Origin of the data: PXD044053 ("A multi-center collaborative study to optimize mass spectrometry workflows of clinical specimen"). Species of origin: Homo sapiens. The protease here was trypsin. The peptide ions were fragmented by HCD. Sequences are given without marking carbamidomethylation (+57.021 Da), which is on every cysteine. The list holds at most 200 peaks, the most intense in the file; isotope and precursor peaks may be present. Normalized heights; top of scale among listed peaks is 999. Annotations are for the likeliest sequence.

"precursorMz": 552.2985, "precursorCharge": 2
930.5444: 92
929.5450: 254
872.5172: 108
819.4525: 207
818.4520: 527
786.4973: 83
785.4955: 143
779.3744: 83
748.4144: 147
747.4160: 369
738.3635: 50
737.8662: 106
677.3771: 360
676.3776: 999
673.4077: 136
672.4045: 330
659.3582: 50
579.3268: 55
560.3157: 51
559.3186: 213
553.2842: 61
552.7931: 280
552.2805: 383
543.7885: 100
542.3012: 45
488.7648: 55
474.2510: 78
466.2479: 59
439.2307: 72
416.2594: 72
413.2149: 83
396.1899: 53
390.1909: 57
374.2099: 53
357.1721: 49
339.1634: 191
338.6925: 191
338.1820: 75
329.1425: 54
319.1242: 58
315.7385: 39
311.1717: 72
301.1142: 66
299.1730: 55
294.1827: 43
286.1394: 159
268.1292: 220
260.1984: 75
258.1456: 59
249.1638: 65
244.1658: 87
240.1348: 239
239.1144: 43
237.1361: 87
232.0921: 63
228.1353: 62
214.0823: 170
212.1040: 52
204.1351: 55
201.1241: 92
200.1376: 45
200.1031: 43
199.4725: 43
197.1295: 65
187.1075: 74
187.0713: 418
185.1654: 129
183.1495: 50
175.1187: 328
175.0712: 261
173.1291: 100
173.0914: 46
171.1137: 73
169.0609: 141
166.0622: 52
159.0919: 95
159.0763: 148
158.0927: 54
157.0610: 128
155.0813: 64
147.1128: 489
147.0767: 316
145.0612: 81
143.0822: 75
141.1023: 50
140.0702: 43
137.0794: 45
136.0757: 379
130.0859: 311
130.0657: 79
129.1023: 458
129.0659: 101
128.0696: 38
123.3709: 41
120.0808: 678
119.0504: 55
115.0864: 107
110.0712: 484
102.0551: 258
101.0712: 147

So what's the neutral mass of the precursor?
The m/z less the proton mass (1.00728), all multiplied by 2, is 1102.582 Da.

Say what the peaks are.
101.0712 is imm(Q); 102.0551 is a1; 136.0757 is imm(Y); 137.0794 is imm(Y) M+1; 158.0927 is y1-NH3; 159.0763 is a2; 169.0609 is b2-H2O; 175.1187 is y1; 187.0713 is b2; 228.1353 is int GVA; 240.1348 is int AAP; 258.1456 is a3; 268.1292 is b3-H2O; 286.1394 is b3; 299.1730 is int GVAA; 338.1820 is y2; 338.6925 is y5^2+; 339.1634 is b4-H2O; 374.2099 is y6^2+; 579.3268 is y4; 676.3776 is y5; 677.3771 is y5 M+1; 747.4160 is y6; 748.4144 is y6 M+1; 818.4520 is y7; 819.4525 is y7 M+1

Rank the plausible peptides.
EGVAAPLQYR
ID confidence: confident
Probable co-eluting peptide: SSGSLLNNAIK (2+), giving 147.1128 is y1; 175.0712 is b2; 232.0921 is b3; 260.1984 is y2; 319.1242 is b4; 559.3186 is y5; 672.4045 is y6; 872.5172 is y8; 929.5450 is y9